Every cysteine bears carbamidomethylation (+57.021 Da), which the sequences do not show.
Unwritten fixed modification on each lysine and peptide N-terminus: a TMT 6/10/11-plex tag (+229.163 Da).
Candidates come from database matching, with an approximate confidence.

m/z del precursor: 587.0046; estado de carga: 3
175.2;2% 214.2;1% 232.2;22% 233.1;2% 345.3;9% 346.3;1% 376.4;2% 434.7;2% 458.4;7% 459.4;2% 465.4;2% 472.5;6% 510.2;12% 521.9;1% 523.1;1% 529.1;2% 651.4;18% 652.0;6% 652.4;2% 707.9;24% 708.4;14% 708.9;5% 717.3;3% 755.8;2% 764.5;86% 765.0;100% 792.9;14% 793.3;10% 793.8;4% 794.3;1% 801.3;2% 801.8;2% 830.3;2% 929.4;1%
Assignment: NDEELNKLLGR, probability 0.75 or NDEELNKLLGGV, probability 0.10
Different peptides fit this precursor.
Neutral mass: 1757.992 Da
Peaks accounted for for the first candidate:
175.2;2%[y1] 214.2;1%[?] 232.2;22%[y2] 233.1;2%[?] 345.3;9%[y3] 346.3;1%[?] 376.4;2%[?] 434.7;2%[?] 458.4;7%[y4] 459.4;2%[?] 465.4;2%[y6++] 472.5;6%[?] 510.2;12%[?] 521.9;1%[?] 523.1;1%[?] 529.1;2%[?] 651.4;18%[?] 652.0;6%[?] 652.4;2%[?] 707.9;24%[b8++] 708.4;14%[?] 708.9;5%[?] 717.3;3%[b4] 755.8;2%[?] 764.5;86%[b9++] 765.0;100%[?] 792.9;14%[b10++] 793.3;10%[?] 793.8;4%[?] 794.3;1%[?] 801.3;2%[?] 801.8;2%[?] 830.3;2%[?] 929.4;1%[?]

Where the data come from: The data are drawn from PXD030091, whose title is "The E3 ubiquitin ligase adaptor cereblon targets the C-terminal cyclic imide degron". The study covers Homo sapiens and Bos taurus. Sample details: strain: MM.1S; material: cells. The sample was digested using trypsin. Fragment spectra were generated by CID and measured on Orbitrap Fusion Lumos. Fragment tolerance: 0.5 m/z.